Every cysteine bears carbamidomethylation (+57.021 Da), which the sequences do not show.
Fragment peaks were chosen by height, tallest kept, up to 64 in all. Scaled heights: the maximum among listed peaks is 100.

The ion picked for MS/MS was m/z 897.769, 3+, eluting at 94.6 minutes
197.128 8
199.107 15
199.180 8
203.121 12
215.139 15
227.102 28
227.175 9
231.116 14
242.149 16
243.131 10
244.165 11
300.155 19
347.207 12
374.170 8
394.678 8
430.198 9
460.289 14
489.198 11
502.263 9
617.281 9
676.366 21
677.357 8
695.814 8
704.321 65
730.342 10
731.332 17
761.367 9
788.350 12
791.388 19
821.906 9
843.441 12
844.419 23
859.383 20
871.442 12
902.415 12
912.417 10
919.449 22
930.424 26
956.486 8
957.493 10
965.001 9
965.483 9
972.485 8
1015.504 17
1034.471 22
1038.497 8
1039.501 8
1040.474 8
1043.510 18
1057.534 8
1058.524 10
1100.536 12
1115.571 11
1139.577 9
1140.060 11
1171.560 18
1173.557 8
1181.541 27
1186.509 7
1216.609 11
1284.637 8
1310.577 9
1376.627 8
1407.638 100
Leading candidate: GAIPSVDELM[+15.9949]AAIPEFDQDTDIATR - 0.90; else GAIP[+15.9949]SVDELMAAIPEFDQDTDIATR - 0.05
These differ only in where the modification sits.
Formula: C115H183N29O43S
Explained intensity: 49%
Protein match: transketolase (Esi_0002_0327, D7FQF5)
Measured neutral mass: 2690.285 Da
Specificity: one end was not made by the enzyme
Peak labels (top candidate): {"y12": 1407.638, "y12 2+": 704.321, "PE internal": 227.102, "y10": 1181.541, "y8": 919.449, "y9": 1034.471, "y6": 676.366, "y7": 791.388, "DIA internal": 300.155, "b12": 1171.560, "b3": 242.149, "PE-CO internal": 199.107, "y4": 460.289, "y8-NH3": 902.415, "y3": 347.207, "b11": 1100.536, "PEFD internal": 489.198, "y11": 1310.577, "y12-NH3 2+": 695.814, "PEF internal": 374.170, "b13": 1284.637}

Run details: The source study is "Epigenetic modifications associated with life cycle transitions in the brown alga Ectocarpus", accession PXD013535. Taxonomy: Ectocarpus siliculosus. Experimental condition: strain: Ec32; material: histones from isolated nuclei; extract: acid-extracted histones, SDS-PAGE gel band, protease digest. The protease used was trypsin. Fragmentation was carried out by HCD, with Q Exactive HF-X as the instrument.